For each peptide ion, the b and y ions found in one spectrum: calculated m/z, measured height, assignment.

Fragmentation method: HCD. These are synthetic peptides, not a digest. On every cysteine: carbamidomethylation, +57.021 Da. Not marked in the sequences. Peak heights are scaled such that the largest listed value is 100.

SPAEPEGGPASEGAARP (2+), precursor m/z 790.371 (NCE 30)
185.092	15	b_2
256.129	34	b_3
385.172	59	b_4
471.267	5	y_5
598.289	58	y_13^2+
611.267	5	b_6
662.810	4	y_14^2+
687.342	4	y_7
732.839	7	b_16^2+
855.432	14	y_9
912.453	7	y_10
969.475	21	y_11
1098.517	9	y_12
1195.570	100	y_13
1395.650	6	y_15

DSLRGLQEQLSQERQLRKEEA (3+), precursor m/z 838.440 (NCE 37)
203.066	24	b_2
385.711	12	b_7^2+
450.233	26	b_8^2+
472.251	38	b_4
476.235	22	y_4
514.262	12	b_9^2+
515.294	44	y_8^2+
632.336	13	y_5
642.357	31	b_6
687.360	13	y_11^2+
743.902	6	y_12^2+
745.420	20	y_6
770.416	59	b_7
807.932	55	y_13^2+
820.921	18	b_14^2+
872.453	33	y_14^2+
873.479	24	y_7
884.950	10	b_15^2+
899.458	60	b_8
936.482	38	y_15^2+
941.492	14	b_16^2+
993.024	17	y_16^2+
1019.543	10	b_17^2+
1021.535	100	y_17^2+
1027.517	38	b_9

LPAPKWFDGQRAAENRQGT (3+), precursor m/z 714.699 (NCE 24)
120.066	5	y_1
211.144	32	b_2
282.181	27	b_3
379.234	2	b_4
507.329	3	b_5
575.290	8	y_5
594.297	100	y_11^2+
651.811	6	y_12^2+
684.365	2	b_12^2+
725.345	18	y_13^2+
784.404	8	b_14^2+
818.385	34	y_14^2+
846.406	3	y_8
882.432	10	y_15^2+
930.959	86	y_16^2+
955.504	21	b_8
966.477	49	y_17^2+
1012.016	4	b_18^2+
1012.525	2	b_9
1015.004	12	y_18^2+